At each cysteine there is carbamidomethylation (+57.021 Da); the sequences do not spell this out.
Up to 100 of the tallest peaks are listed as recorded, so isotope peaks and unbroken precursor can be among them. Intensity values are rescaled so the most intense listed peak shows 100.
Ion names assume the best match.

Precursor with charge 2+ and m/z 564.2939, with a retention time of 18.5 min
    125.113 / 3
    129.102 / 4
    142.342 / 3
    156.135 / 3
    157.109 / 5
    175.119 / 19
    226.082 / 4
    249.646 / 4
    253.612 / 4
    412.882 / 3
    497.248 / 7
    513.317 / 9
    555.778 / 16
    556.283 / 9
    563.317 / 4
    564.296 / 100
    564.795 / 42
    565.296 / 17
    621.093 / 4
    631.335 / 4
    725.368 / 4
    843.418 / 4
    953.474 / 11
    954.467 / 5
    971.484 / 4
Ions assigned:
* 175.119 = y1
* 631.335 = y5
* 843.418 = y7
* 971.484 = y8
* 497.248 = b4
* 725.368 = b6
* 953.474 = b8
* 157.109 = y1-18
* 555.778 = p-17^2
* 564.296 = p^2
* 556.283 = p-17^2 13C
* 564.795 = p^2 13C
* 565.296 = p^2 13C2
Top hit: RQPDEVLDR
Conf.: 0.99
PTMs: none
Error: +0.1 ppm
Intensity explained: 83%
Bonds covered: 5 of 8
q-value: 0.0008
Protein match: Isochorismate synthase EntC (entC, P0AEJ3)
Protein's organism: Escherichia coli

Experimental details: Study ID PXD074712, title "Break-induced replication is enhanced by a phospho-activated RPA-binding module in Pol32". Species listed for the study: Escherichia coli and Saccharomyces cerevisiae. Recorded for this sample: material: recombinant Trx-Pol32 RBM (aa 248-264) fusion protein expressed in E. coli; treatment: in vitro kinase reaction with TAP-tagged Cka2. The protease here was trypsin. Instrument and fragmentation method: Orbitrap Exploris 480, HCD.